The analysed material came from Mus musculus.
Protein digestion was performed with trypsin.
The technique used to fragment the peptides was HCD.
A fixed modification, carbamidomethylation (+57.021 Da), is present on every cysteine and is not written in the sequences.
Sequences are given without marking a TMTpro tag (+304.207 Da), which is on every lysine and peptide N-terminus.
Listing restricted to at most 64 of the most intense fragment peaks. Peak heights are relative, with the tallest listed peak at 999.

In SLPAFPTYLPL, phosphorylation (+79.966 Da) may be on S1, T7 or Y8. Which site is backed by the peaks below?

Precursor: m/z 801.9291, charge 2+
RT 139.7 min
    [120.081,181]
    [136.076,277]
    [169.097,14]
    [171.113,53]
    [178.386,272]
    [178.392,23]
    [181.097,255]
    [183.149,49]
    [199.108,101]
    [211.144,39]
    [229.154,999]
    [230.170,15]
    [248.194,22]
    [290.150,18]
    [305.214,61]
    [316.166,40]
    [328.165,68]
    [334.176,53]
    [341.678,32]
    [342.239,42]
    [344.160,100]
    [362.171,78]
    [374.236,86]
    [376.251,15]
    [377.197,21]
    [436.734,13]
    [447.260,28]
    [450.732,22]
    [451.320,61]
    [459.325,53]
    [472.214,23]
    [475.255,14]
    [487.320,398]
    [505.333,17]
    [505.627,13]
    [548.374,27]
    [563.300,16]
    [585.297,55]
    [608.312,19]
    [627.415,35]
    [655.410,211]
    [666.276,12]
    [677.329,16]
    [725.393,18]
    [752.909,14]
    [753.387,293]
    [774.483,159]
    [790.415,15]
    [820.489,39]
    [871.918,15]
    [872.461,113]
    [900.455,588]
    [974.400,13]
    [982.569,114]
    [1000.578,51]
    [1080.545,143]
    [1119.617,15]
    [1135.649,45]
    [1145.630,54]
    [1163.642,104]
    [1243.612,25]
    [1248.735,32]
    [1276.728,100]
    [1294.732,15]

S(+79.97)LPAFPTYLPL, modified at S1. The ion evidence from b2 at 585.297, b4 at 753.387 and b5 at 900.455 matches a modified S1 and not a modification on T7. b2 at 585.297, b4 at 753.387 and b5 at 900.455 can be matched with the modification on S1, but not with it on Y8.

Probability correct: 99%
Ions assigned:
229.154,y2
900.455,b5
487.320,b2-H3PO4
753.387,b4
136.076,imm Y
181.097,internal-PT-H2O
655.410,b4-H3PO4
120.081,imm F
1080.545,b7-H2O
872.461,a5
1163.642,b8-H3PO4
199.108,internal-PT
1276.728,b9-H3PO4
344.160,internal-PTY-H2O
362.171,internal-PTY
305.214,intact tag
585.297,b2
171.113,internal-PT-CO
1000.578,b7-H3PO4
342.239,y3
316.166,internal-PAF
211.144,y2-H2O
1243.612,b8-H2O
472.214,b1
725.393,a4
677.329,internal-PAFPTY
475.255,internal-PTYL
169.097,internal-PA